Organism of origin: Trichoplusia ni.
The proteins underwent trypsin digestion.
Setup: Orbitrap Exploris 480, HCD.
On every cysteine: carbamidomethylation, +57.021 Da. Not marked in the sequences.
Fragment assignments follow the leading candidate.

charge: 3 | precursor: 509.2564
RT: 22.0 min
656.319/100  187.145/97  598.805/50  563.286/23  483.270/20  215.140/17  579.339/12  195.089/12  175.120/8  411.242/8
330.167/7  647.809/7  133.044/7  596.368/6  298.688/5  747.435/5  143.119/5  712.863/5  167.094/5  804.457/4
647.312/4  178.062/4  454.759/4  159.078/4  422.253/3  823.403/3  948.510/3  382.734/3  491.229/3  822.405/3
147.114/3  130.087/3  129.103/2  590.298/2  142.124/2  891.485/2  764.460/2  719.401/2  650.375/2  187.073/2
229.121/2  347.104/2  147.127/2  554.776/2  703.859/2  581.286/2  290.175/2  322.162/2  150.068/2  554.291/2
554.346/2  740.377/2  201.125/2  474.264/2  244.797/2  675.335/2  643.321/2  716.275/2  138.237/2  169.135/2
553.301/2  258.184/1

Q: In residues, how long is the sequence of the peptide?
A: A total of 15 residues.

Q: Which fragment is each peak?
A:
- y1+ +R, 175.120
- y5+, 596.368
- y5++, 298.688
- y7+ +PA, 764.460
- y7++, 382.734
- y8++ +G, 411.242
- y9++ +S, 454.759
- y10++ +G, 483.270
- y11++ +C, 563.286
- y12++ +A, 598.805
- y13++ +D, 656.319
- y14++ +L, 712.863
- b2+ +TL, 215.140
- b3+ +D, 330.167
- y5-NH3+, 579.339
- y5-NH3++, 290.175
- y6-NH3+, 650.375
- y7-NH3+, 747.435
- y8-NH3+, 804.457
- y9-NH3+, 891.485
- y10-NH3+, 948.510
- y10-H2O++, 474.264
- y11-NH3++, 554.776
- y12-NH3++, 590.298
- y13-H2O++, 647.312
- y13-NH3++, 647.809
- y14-H2O++, 703.859
- a2+, 187.145
- internal-DA-CO, 159.078
- internal-DA, 187.073
- internal-LD-CO, 201.125
- internal-LD, 229.121
- internal-DAC, 347.104
- internal-PPAR, 422.253
- imm C(cam), 133.044

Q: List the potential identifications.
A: TLDACGSGPAPPARR (prob. 0.99)

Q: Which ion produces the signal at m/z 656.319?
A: Peak m/z 656.319 -> y13++: the last 13 residues (DACGSGPAPPARR), charge 2+.

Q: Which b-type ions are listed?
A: b2 and b3.

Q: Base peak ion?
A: Identity of m/z 656.319: y13++ - the last 13 residues (DACGSGPAPPARR), charge 2+.

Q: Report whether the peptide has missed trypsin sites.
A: No cut occurred after R14, so the count is 1.